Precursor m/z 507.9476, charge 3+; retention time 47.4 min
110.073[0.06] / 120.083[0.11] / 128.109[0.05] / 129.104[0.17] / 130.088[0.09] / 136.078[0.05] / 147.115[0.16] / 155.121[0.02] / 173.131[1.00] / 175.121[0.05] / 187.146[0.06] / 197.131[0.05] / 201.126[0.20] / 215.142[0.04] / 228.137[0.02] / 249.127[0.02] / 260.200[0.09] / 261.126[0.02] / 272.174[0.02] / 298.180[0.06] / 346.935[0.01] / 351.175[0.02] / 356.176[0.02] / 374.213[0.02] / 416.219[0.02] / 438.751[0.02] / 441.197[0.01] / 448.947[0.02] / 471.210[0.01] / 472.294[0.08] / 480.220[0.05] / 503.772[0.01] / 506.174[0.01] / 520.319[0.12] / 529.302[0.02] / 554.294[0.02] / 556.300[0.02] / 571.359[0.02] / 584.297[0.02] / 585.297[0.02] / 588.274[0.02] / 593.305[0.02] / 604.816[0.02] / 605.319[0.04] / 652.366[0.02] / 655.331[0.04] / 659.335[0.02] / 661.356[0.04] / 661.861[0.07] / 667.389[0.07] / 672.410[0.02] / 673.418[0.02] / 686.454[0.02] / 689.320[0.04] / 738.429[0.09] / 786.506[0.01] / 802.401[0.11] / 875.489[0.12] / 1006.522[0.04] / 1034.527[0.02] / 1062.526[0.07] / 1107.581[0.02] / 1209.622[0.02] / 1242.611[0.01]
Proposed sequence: TVLTTMHAFPYIK 99%
Mods: none
Theoretical neutral mass: 1520.8061 Da
Mass error: +9.7 ppm
Matched intensity: 73%
From protein: Dedicator of cytokinesis protein 8 (DOCK8, Q8NF50)
Protein's organism: Homo sapiens
Residues whose order the peaks leave open: T1-V2, P10-Y11
Peaks accounted for: imm. H (110.073); imm. F (120.083); y1-H2O (129.104); y1-NH3 (130.088); imm. Y (136.078); y1 (147.115); a2 (173.131); internal LT-CO (187.146); internal LT-H2O (197.131); b2 (201.126); internal LT (215.142); y2 (260.200); internal PY (261.126); internal HAF (356.176); internal PYI (374.213); internal TMHA (441.197); internal TTMH (471.210); y8++ (503.772); y4 (520.319); y9++ (554.294); y10++ (604.816); y11++ (661.356); y11++ 13C (661.861); y5 (667.389); y6 (738.429); y7 (875.489); y8 (1006.522); y9 (1107.581)

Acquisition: The biological source of the sample is Homo sapiens. Precursors were fragmented using HCD.